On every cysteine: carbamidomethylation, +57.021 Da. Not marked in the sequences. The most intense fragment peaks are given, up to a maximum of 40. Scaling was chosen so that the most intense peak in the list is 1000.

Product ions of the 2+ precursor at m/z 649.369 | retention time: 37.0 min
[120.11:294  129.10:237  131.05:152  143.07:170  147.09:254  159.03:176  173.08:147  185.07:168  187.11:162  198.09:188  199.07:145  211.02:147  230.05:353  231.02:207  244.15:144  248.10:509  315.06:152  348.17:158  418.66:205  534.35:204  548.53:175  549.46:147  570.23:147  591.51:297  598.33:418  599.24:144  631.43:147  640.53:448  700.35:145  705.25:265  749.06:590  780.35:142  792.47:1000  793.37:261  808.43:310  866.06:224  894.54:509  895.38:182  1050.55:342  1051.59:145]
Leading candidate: RNMPVPILETK, probability 0.98
Modifications: none
Chemical formula: C57H100N16O16S
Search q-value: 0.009
Protein: Acetyl-CoA carboxylase (ACC1, Q00955)
Taxon: Saccharomyces cerevisiae
Residues whose order the peaks leave open: R1-V5, L8-E9
Fragment annotation: 129.10 -> a1 or y1-H2O, 147.09 -> y1, 248.10 -> y2, 348.17 -> b6²⁺, 598.33 -> b5, 599.24 -> b5 13C, 640.53 -> p-H2O²⁺, 700.35 -> y6, 808.43 -> b7, 1050.55 -> b9, 1051.59 -> b9 13C

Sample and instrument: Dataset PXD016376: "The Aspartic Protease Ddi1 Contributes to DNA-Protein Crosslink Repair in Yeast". The sample was taken from Saccharomyces cerevisiae. Enzymatic digestion was performed using trypsin. Mass spectrometer Orbitrap Fusion, fragmentation HCD. Low-resolution MS/MS; allow 0.5 m/z on fragment masses.